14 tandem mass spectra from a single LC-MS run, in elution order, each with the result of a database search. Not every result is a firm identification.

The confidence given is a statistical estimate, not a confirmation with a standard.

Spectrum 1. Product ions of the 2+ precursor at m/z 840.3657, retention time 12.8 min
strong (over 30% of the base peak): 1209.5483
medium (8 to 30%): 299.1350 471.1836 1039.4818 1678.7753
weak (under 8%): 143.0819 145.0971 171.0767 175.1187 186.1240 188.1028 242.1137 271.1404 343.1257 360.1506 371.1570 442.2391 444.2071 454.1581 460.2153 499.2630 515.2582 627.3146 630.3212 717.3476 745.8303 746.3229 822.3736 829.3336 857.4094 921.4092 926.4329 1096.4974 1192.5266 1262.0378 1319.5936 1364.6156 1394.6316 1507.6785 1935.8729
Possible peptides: {"GDP[Oxidation]GQP[Oxidation]GP[Oxidation]P[Oxidation]GEQGPP[Oxidation]GR": "70%"}
Fragment assignments:
- y1, 175.1187
- y4, 442.2391
- y5, 499.2630
- y6, 627.3146
- y9, 926.4329
- y10, 1039.4818
- y11, 1096.4974
- y12, 1209.5483
- y14, 1394.6316
- y15, 1507.6785
- b4, 343.1257
- b5, 471.1836
- y12-17, 1192.5266
- y13-18, 1319.5936
- y15-17^2, 745.8303
- b5-17, 454.1581
- internal-P[Oxidation]G-28, 143.0819
- internal-P[Oxidation]G, 171.0767
- internal-QP[Oxidation], 242.1137
- internal-P[Oxidation]GQ, 299.1350

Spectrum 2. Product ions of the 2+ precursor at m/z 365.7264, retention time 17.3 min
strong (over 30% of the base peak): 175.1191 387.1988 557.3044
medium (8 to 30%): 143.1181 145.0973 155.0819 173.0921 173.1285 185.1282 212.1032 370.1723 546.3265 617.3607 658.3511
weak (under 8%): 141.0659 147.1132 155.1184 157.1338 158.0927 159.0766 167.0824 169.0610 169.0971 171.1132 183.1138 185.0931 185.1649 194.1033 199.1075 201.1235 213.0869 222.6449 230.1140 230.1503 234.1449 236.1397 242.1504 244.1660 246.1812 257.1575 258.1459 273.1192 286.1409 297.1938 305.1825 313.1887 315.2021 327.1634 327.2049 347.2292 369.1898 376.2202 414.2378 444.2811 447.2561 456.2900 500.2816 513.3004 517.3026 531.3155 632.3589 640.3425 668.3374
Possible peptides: {"IAVAAASK": "90%"}
Fragment assignments:
- y1, 147.1132
- y2, 234.1449
- y3, 305.1825
- y4, 376.2202
- y5, 447.2561
- y6, 546.3265
- y7, 617.3607
- b2, 185.1282
- a2, 157.1338

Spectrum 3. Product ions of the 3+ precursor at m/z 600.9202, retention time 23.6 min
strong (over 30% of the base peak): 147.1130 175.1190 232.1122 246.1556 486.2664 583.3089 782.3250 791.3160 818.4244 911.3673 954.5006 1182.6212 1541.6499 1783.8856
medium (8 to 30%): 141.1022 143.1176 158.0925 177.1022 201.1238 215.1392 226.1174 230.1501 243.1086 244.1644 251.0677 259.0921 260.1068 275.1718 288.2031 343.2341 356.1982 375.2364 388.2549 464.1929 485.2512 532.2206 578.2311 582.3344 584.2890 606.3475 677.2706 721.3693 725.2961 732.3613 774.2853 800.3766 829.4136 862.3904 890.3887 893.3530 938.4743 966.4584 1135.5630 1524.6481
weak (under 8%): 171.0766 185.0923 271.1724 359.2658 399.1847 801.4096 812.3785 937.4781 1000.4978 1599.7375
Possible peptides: {"C[Carbamidomethyl]VC[Carbamidomethyl]K[Methyl]DNVEGFNC[Carbamidomethyl]ER": "80%", "C[Carbamidomethyl]VC[Carbamidomethyl]KD[Methyl]NVEGFNC[Carbamidomethyl]ER": "5%"}
Same sequence; the site is what is uncertain.
Fragment assignments, assuming the first:
- y1, 175.1190
- y3, 464.1929
- y4, 578.2311
- y5, 725.2961
- y6, 782.3250
- y7, 911.3673
- y12, 1541.6499
- b2, 260.1068
- b5, 677.2706
- b6, 791.3160
- b7, 890.3887
- y1-17, 158.0925
- y7-18, 893.3530
- b6-17, 774.2853
- a2, 232.1122
- a7, 862.3904
- internal-C[Carbamidomethyl]K[Methyl]DN, 532.2206

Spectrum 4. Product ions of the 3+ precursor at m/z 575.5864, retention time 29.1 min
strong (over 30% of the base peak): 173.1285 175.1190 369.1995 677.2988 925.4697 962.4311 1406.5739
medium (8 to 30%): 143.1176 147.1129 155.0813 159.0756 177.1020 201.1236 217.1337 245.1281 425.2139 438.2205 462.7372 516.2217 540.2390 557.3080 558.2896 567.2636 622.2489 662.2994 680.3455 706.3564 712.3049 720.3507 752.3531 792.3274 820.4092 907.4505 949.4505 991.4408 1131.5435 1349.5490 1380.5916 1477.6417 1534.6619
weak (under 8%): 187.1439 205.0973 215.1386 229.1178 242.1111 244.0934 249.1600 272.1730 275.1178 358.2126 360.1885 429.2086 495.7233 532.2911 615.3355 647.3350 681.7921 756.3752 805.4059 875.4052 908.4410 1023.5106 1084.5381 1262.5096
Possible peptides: {"FGPGSC[Carbamidomethyl]R[Deamidated]GLDHDYSR": "90%"}
Fragment assignments:
- y1, 175.1190
- y3, 425.2139
- y4, 540.2390
- y5, 677.2988
- y6, 792.3274
- y8, 962.4311
- y12^2, 712.3049
- b2, 205.0973
- y11-17, 1349.5490
- y12-17, 1406.5739
- a2, 177.1020
- internal-PGS, 242.1111

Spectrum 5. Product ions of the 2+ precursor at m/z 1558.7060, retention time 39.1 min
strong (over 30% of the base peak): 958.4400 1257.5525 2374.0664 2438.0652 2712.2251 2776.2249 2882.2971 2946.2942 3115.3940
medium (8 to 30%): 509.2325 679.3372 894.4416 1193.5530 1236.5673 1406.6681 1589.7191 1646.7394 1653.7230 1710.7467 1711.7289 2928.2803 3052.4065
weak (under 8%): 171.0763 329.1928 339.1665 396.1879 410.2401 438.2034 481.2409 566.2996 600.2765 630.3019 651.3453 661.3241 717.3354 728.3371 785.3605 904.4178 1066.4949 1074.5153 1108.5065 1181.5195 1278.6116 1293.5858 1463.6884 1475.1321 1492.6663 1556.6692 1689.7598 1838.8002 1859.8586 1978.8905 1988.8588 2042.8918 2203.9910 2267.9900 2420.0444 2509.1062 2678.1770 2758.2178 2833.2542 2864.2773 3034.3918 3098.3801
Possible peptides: {"GLP[Oxidation]GPP[Oxidation]GAP[Oxidation]GPQGFQGPP[Oxidation]GEP[Oxidation]GEP[Oxidation]GASGPM[Oxidation]GPR": "65%", "GLP[Oxidation]GP[Oxidation]PGAP[Oxidation]GPQGFQGPP[Oxidation]GEP[Oxidation]GEP[Oxidation]GASGPM[Oxidation]GPR": "5%"}
Same sequence; the site is what is uncertain.
Fragment assignments, assuming the first:
- y3, 329.1928
- y6, 630.3019
- y7, 717.3354
- y10, 958.4400
- y13, 1257.5525
- y16, 1556.6692
- y17, 1653.7230
- y18, 1710.7467
- y19, 1838.8002
- y21, 2042.8918
- y23, 2267.9900
- y25, 2438.0652
- y26, 2509.1062
- y29, 2776.2249
- y30, 2833.2542
- y31, 2946.2942
- b8, 679.3372
- b12, 1074.5153
- b14, 1278.6116
- b15, 1406.6681
- b16, 1463.6884
- b20, 1859.8586
- y10-64, 894.4416
- y13-64, 1193.5530
- y16-64, 1492.6663
- y17-64, 1589.7191
- y18-64, 1646.7394
- y21-64, 1978.8905
- y23-64, 2203.9910
- y25-64, 2374.0664
- y25-18, 2420.0444
- y29-64, 2712.2251
- y29-18, 2758.2178
- y31-64, 2882.2971
- y31-18, 2928.2803
- b8-18, 661.3241
- a8, 651.3453
- internal-P[Oxidation]G, 171.0763
- internal-PP[Oxidation]GA, 339.1665
- internal-P[Oxidation]GPQ, 396.1879
- internal-P[Oxidation]GPP[Oxidation]GA, 509.2325
- internal-P[Oxidation]GPQGF, 600.2765

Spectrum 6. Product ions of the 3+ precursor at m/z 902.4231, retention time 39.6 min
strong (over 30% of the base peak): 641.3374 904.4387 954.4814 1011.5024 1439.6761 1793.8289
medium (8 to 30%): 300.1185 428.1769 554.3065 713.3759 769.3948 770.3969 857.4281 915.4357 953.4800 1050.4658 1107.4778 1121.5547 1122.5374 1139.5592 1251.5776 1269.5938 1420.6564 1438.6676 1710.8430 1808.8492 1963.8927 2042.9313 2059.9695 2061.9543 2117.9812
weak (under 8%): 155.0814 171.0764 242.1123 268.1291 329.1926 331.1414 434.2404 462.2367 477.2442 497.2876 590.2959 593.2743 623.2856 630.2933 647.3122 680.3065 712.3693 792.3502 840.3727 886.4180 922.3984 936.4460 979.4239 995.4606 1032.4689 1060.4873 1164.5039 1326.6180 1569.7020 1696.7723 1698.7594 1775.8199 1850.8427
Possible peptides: no peptide assigned

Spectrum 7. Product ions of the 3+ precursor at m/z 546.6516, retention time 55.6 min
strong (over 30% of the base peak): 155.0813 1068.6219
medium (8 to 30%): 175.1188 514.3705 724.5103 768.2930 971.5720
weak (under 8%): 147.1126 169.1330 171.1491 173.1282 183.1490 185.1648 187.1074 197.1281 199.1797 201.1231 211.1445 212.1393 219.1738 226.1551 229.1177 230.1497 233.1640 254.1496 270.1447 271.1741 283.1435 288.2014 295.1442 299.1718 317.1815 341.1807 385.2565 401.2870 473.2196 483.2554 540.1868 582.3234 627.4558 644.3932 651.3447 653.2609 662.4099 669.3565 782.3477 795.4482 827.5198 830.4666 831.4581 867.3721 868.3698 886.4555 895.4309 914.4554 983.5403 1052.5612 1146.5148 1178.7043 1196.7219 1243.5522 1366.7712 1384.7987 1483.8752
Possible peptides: {"GPVSTKPGSCPIILIR": "99%"}
Fragment assignments:
- y1, 175.1188
- y2, 288.2014
- y3, 401.2870
- y4, 514.3705
- y5, 627.4558
- y6, 724.5103
- y7, 827.5198
- y9, 971.5720
- y10, 1068.6219
- y11, 1196.7219
- y13, 1384.7987
- y14, 1483.8752
- b2, 155.0813
- b3, 254.1496
- b4, 341.1807
- y2-17, 271.1741
- y11-18, 1178.7043
- a3, 226.1551
- internal-PV-28, 169.1330
- internal-PI-28, 183.1490
- internal-VS, 187.1074
- internal-PV, 197.1281
- internal-PI, 211.1445
- internal-TK-18, 212.1393
- internal-TK, 230.1497
- internal-STK-18, 299.1718
- internal-STK, 317.1815

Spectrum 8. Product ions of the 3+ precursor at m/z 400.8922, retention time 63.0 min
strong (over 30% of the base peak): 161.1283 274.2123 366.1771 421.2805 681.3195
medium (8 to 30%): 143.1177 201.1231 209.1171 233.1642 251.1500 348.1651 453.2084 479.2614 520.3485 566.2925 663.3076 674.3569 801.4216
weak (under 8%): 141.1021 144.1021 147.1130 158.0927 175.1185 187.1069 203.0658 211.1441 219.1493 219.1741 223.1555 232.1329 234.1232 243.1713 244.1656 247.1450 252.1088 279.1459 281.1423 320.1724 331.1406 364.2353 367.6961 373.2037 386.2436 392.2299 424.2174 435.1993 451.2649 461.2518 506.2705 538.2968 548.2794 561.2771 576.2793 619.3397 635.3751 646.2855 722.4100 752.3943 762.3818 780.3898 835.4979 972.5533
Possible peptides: unassigned

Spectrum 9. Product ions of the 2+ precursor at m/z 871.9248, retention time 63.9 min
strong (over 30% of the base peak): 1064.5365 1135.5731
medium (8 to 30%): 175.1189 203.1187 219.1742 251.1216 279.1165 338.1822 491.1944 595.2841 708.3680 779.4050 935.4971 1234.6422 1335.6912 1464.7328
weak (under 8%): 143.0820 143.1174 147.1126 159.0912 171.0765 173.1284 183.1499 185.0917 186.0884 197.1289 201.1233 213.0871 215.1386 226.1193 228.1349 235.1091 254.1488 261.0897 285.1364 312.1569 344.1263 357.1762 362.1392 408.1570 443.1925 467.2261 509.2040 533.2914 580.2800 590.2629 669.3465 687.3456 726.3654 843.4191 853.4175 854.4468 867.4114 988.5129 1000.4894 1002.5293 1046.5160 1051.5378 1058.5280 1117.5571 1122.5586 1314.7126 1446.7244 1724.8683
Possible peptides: {"FMETVAEK[Formyl]ALQEYR": "90%"}
Fragment assignments:
- y1, 175.1189
- y2, 338.1822
- y3, 467.2261
- y4, 595.2841
- y5, 708.3680
- y6, 779.4050
- y7, 935.4971
- y8, 1064.5365
- y9, 1135.5731
- y10, 1234.6422
- y11, 1335.6912
- y12, 1464.7328
- b2, 279.1165
- b3, 408.1570
- b4, 509.2040
- y9-18, 1117.5571
- y12-18, 1446.7244
- b4-18, 491.1944
- b5-18, 590.2629
- a2, 251.1216
- internal-TV-28, 173.1284
- internal-TV, 201.1233
- internal-K[Formyl]A, 228.1349
- internal-ME, 261.0897
- internal-MET-18, 344.1263
- internal-AEK[Formyl], 357.1762
- internal-MET, 362.1392

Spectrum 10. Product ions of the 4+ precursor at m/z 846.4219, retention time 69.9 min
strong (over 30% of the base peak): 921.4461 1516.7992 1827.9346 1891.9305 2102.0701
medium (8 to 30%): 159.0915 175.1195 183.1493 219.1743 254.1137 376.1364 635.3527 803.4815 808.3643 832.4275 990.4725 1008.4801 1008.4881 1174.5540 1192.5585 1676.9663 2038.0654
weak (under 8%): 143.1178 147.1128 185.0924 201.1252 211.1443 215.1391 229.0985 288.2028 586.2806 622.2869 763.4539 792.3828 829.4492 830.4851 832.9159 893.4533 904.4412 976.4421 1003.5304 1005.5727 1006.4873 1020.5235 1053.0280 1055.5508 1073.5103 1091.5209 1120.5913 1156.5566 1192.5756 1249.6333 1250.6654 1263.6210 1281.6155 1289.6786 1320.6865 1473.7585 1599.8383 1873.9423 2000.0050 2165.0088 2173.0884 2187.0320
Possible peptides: unknown

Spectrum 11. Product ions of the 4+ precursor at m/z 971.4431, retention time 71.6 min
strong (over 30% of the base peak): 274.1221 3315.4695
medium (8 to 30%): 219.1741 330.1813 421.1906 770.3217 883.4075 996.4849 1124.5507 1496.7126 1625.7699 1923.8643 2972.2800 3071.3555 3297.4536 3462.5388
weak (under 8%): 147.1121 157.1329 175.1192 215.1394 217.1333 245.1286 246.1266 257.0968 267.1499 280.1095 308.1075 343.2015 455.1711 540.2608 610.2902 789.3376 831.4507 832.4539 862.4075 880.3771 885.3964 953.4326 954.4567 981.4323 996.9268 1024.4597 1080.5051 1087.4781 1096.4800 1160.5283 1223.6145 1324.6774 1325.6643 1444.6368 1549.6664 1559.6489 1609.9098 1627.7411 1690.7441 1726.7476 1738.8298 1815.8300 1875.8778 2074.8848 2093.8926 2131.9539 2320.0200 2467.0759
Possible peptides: {"LC[Carbamidomethyl]FFPFVEN[Ammonia-loss]GHSESSGQTHLEGDTVQIIC[Carbamidomethyl]NTGYR": "45%", "LC[Carbamidomethyl]FFPFVENGHSESSGQ[Ammonia-loss]THLEGDTVQIIC[Carbamidomethyl]NTGYR": "20%"}
Same sequence; the site is what is uncertain.
Fragment assignments, assuming the first:
- y1, 175.1192
- y5, 610.2902
- y6, 770.3217
- y7, 883.4075
- y8, 996.4849
- y9, 1124.5507
- y10, 1223.6145
- y11, 1324.6774
- y13, 1496.7126
- y14, 1625.7699
- y15, 1738.8298
- y16, 1875.8778
- y27, 2972.2800
- y28, 3071.3555
- y28^3, 1024.4597
- y30, 3315.4695
- y31, 3462.5388
- b2, 274.1221
- b3, 421.1906
- y30-18, 3297.4536
- a2, 246.1266
- internal-FP-28, 217.1333
- internal-FP, 245.1286
- internal-C[Carbamidomethyl]F-28, 280.1095
- internal-C[Carbamidomethyl]F, 308.1075
- internal-C[Carbamidomethyl]FF, 455.1711

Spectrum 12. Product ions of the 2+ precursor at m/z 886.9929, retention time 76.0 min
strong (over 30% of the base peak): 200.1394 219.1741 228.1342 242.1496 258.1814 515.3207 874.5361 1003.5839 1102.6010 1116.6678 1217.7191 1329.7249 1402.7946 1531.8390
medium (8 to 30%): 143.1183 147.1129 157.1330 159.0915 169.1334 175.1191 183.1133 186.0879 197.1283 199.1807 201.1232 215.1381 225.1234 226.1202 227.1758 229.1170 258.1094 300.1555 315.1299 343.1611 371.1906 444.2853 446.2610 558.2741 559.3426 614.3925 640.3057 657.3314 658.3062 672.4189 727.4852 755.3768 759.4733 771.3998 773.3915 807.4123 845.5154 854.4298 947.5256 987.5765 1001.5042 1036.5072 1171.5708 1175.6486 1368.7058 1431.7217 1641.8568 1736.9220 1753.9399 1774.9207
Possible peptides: unassigned

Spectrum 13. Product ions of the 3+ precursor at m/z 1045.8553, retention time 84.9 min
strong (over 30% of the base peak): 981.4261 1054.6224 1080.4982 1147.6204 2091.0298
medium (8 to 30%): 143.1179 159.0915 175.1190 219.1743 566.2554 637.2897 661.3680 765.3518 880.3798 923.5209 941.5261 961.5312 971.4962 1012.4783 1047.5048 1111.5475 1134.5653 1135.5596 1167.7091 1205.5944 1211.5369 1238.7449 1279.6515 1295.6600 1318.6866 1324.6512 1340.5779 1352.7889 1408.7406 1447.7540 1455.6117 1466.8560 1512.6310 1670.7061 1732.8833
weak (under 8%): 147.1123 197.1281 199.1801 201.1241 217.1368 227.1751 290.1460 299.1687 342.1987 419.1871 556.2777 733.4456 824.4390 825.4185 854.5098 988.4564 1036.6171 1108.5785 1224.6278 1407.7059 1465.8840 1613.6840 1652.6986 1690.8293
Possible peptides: {"VK[Methyl]LQELESLIANLGTGDEMVTDQAFEDR": "65%", "VKLQELE[Methyl]SLIANLGTGDEMVTDQAFEDR": "10%", "VKLQE[Methyl]LESLIANLGTGDEMVTDQAFEDR": "10%"}
Same sequence; the site is what is uncertain.
Fragment assignments, assuming the first:
- y1, 175.1190
- y2, 290.1460
- y3, 419.1871
- y4, 566.2554
- y5, 637.2897
- y6, 765.3518
- y7, 880.3798
- y8, 981.4261
- y9, 1080.4982
- y10, 1211.5369
- y11, 1340.5779
- y12, 1455.6117
- y13, 1512.6310
- y14, 1613.6840
- y15, 1670.7061
- b7, 854.5098
- b8, 941.5261
- b9, 1054.6224
- b10, 1167.7091
- b11, 1238.7449
- b12, 1352.7889
- b13, 1465.8840
- b13^2, 733.4456
- y15-18, 1652.6986
- b8-18, 923.5209
- b9-18, 1036.6171
- internal-LI-28, 199.1801
- internal-SL, 201.1241
- internal-LI, 227.1751

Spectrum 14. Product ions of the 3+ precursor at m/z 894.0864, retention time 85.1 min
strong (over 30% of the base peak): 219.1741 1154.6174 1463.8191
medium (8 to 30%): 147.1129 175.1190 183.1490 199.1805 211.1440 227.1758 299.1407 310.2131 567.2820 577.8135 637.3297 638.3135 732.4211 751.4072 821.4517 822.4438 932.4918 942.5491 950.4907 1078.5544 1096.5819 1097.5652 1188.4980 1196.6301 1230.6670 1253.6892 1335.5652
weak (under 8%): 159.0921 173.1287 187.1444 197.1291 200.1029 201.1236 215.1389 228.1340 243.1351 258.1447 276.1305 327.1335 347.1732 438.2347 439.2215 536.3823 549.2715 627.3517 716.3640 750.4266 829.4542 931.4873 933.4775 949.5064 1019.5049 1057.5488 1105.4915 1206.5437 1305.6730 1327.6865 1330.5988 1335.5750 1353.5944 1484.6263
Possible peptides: {"YYGGGYGSTQATFMVFQALAQYQ[Deamidated]K": "60%", "YYGGGYGSTQATFMVFQALAQ[Deamidated]YQK": "30%"}
Same sequence; the site is what is uncertain.
Fragment assignments, assuming the first:
- y1, 147.1129
- y3, 439.2215
- y4, 567.2820
- y5, 638.3135
- y6, 751.4072
- y7, 822.4438
- y8, 950.4907
- y9, 1097.5652
- y10, 1196.6301
- y11, 1327.6865
- b2, 327.1335
- b13, 1353.5944
- b14, 1484.6263
- y2-18, 258.1447
- y4-18, 549.2715
- y8-17, 933.4775
- b12-18, 1188.4980
- b13-18, 1335.5652
- a2, 299.1407
- internal-FQA, 347.1732

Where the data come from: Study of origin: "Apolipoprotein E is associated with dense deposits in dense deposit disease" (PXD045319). Taxon: Homo sapiens. The sample: material: laser-microdissected glomeruli (FFPE kidney biopsy); clinical group: dense deposit disease. Digestion protease: trypsin.